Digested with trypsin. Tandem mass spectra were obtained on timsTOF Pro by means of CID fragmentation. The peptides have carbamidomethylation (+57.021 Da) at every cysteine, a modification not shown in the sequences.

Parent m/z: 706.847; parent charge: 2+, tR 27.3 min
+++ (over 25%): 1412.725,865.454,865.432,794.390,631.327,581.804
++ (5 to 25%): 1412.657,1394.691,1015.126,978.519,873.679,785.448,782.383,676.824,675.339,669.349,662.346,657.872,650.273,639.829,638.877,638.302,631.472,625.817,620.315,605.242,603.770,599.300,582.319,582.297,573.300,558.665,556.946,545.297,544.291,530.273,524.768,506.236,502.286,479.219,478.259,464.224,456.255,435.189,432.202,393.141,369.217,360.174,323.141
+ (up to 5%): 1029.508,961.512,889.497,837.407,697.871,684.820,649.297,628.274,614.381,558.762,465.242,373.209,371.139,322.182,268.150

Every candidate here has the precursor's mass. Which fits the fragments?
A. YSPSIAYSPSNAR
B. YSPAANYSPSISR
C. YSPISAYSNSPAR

A, that is, YSPSIAYSPSNAR. The matched b and y ions number 8 for A, 1 for B and 6 for C.

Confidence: high, 99%
Fragment matches: 544.29 [y5]; 631.33 [y6]; 794.39 [y7]; 865.43 [y8]; 978.52 [y9]; 581.80 [y11(2+)]; 435.19 [b4]; 782.38 [b7]; 524.77 [y10-17(2+)]; 573.30 [y11-17(2+)]; 530.27 [b5-18]; 369.22 [int(PSIA)]